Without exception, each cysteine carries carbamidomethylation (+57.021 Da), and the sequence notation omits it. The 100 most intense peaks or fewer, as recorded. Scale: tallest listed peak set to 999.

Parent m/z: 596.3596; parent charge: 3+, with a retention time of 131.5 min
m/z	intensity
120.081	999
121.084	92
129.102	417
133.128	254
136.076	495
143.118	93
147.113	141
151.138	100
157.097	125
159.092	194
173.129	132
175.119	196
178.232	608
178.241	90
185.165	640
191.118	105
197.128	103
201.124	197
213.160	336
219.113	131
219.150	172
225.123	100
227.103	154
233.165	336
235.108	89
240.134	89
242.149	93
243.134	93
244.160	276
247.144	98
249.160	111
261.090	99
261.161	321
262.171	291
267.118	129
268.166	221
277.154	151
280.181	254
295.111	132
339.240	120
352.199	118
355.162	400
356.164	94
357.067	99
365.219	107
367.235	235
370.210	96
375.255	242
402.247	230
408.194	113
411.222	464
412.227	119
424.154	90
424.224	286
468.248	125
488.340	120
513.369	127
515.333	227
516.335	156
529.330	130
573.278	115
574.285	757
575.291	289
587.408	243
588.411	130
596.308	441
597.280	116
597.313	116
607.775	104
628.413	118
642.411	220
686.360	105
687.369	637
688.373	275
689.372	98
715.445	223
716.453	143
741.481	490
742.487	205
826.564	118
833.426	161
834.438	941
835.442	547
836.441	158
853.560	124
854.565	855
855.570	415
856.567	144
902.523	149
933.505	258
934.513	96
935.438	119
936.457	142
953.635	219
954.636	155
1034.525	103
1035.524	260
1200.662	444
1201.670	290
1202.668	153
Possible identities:
* VLEK(+4.03)LPGLVFLYMEK(+4.03) [0.99]
Formula: C86H131[2H]8N17O21S
Theoretical neutral mass: 1786.0554 Da
Intensity explained: 65%
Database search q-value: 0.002
From protein: Prolargin (PRELP, P51888)
Residues: 145-159
Protein's organism: Homo sapiens
Neutral mass: 1786.057 Da
Labelled peaks: 120.081 imm F, 121.084 imm F M+1, 133.128 y1-H2O, 136.076 imm Y, 151.138 y1, 185.165 a2, 213.160 b2, 219.150 int(VF-CO), 225.123 int(LE-H2O), 233.165 int(FL-CO), 243.134 int(LE), 247.144 int(VF), 249.160 int(LY-CO), 261.090 int(ME), 261.161 int(FL), 262.171 y2-H2O, 267.118 int(YM-CO), 268.166 int(LPG), 277.154 int(LY), 280.181 y2, 295.111 int(YM), 367.235 int(PGLV), 375.255 int(LEK(+4.03)), 408.194 int(LYM), 411.222 y3, 412.227 y3 M+1, 424.154 int(YME), 424.224 int(FLY), 488.340 int(LEK(+4.03)L), 574.285 y4, 575.291 y4 M+1, 587.408 b5, 588.411 b5 M+1, 687.369 y5, 688.373 y5 M+1, 689.372 y5 M+2, 741.481 b7, 742.487 b7 M+1, 834.438 y6, 835.442 y6 M+1, 836.441 y6 M+2, 854.565 b8, 855.570 b8 M+1, 856.567 b8 M+2, 933.505 y7, 934.513 y7 M+1, 953.635 b9, 954.636 b9 M+1, 1200.662 y10, 1201.670 y10 M+1, 1202.668 y10 M+2

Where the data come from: The sample is from Homo sapiens. Recorded for this sample: material: nucleus pulposus; clinical group: adolescent idiopathic scoliosis (young, non-degenerated); treatment: ex vivo explant culture with heavy arginine and lysine in hypoxia (1% oxygen); time: 7 days; medium: arginine- and lysine-free alpha-MEM with 10% dialysed FBS, Arg6 and Lys4. The proteins were cleaved with trypsin. Fragmentation: HCD; instrument: Orbitrap Fusion Lumos.